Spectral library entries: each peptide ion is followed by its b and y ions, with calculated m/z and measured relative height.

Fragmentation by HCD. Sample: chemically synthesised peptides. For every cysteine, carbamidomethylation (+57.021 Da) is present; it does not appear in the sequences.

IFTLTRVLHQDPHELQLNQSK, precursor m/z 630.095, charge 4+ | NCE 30
147.113=18 y(1); 234.145=15 y(2); 261.160=19 b(2); 362.203=6 y(3); 362.207=6 b(3); 476.246=3 y(4); 541.329=2 b(9)++; 548.791=15 y(9)++;
563.302=3 b(14)+++; 589.330=10 y(5); 597.317=100 y(10)++; 662.872=47 b(11)++; 681.696=4 y(17)+++; 717.389=6 y(6); 718.860=4 y(12)++; 719.391=9 y(18)+++;
719.392=9 b(18)+++; 753.073=58 y(19)+++; 787.390=3 y(13)++; 802.096=32 y(20)+++; 830.473=13 y(7); 844.449=7 b(14)++; 944.593=4 b(8); 959.516=9 y(8);
1193.627=6 y(10)

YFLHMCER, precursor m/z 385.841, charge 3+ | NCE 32
175.119=15 y(1); 298.120=1 y(4)++; 304.162=4 y(2); 311.139=2 b(2); 366.649=100 y(5)++; 423.191=11 y(6)++; 464.192=33 y(3); 496.726=5 y(7)++;
595.233=85 y(4); 732.292=38 y(5); 845.376=3 y(6)

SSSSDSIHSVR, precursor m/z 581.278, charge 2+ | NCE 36
175.071=33 b(2); 175.119=39 y(1); 274.187=13 y(2); 349.701=10 y(6)++; 361.219=48 y(3); 407.214=11 y(7)++; 450.730=14 y(8)++; 494.246=16 y(9)++;
498.278=100 y(4); 537.762=16 y(10)++; 611.362=30 y(5); 698.394=66 y(6); 801.337=4 b(8); 813.421=40 y(7); 900.453=53 y(8); 987.485=45 y(9)

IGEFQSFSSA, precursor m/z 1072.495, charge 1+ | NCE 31
171.113=35 b(2); 177.087=8 y(2); 264.119=10 y(3); 300.155=100 b(3); 411.187=14 y(4); 447.224=46 b(4); 498.219=10 y(5); 575.282=22 b(5);
626.278=11 y(6); 662.314=15 b(6); 773.346=5 y(7); 809.383=6 b(7); 896.415=2 b(8)

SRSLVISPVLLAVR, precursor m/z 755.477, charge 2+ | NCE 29
175.119=100 y(1); 244.140=47 b(2); 274.187=6 y(2); 331.172=20 b(3); 345.224=8 y(3); 420.751=4 b(8)++; 444.257=6 b(4); 458.309=4 y(4);
470.285=12 b(9)++; 526.827=28 b(10)++; 543.325=8 b(5); 571.393=5 y(5); 583.369=28 b(11)++; 618.887=17 b(12)++; 656.409=15 b(6); 711.961=8 y(13)++;
743.441=14 b(7); 767.514=42 y(7); 854.546=59 y(8); 939.562=28 b(9); 967.630=75 y(9); 1052.646=32 b(10); 1066.698=26 y(10); 1165.730=20 b(11);
1179.782=18 y(11); 1236.767=16 b(12); 1266.814=55 y(12); 1335.836=37 b(13)

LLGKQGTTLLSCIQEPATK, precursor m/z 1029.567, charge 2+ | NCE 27
248.160=12 y(2); 416.250=100 y(4); 540.350=30 b(5); 545.293=16 y(5); 799.467=14 b(8); 887.972=22 y(16)++; 912.551=29 b(9); 916.483=52 y(17)++;
946.466=26 y(8); 1025.635=31 b(10); 1033.498=63 y(9); 1146.582=52 y(10); 1259.666=24 y(11); 1360.714=20 y(12); 1461.762=10 y(13); 1518.783=60 y(14);
1642.883=48 b(15); 1646.842=45 y(15)

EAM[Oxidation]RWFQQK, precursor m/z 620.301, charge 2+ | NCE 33
147.113=78 y(1); 201.087=20 b(2); 275.171=49 y(2); 403.230=19 y(3); 483.219=7 b(7)++; 504.223=29 b(4); 547.248=9 b(8)++; 550.298=25 y(4);
555.779=17 y(8)++; 690.303=28 b(5); 736.378=20 y(5); 837.371=64 b(6); 892.479=18 y(6); 965.430=100 b(7); 1093.488=26 b(8)